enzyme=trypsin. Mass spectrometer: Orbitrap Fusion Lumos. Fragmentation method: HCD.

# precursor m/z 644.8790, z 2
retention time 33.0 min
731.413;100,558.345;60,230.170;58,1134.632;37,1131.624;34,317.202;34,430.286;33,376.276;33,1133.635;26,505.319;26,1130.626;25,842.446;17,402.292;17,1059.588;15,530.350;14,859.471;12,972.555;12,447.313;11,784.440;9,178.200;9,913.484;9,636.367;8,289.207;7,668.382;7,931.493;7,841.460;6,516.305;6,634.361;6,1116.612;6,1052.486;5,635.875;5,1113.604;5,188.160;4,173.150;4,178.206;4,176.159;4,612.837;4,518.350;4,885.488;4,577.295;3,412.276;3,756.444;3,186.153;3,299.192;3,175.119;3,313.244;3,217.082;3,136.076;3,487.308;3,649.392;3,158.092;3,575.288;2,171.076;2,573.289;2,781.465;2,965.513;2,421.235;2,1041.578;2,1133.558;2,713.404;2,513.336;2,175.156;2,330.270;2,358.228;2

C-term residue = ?
K, lysine.

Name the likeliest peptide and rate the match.
[+229.1629]-SIQPEEK[+229.1629] (99%)

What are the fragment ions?
mz,ion
376.28,y1
505.32,y2
634.36,y3
731.41,y4
859.47,y5
972.56,y6
317.20,b1
430.29,b2
558.35,b3
784.44,b5
913.48,b6
487.31,y2-H2O
713.40,y4-H2O
841.46,y5-H2O
842.45,y5-NH3
421.24,y5-H2O++
412.28,b2-H2O
289.21,a1
402.29,a2
530.35,a3
756.44,a5
885.49,a6
635.88,parent-H2O++
636.37,parent-NH3++
230.17,cleaved tag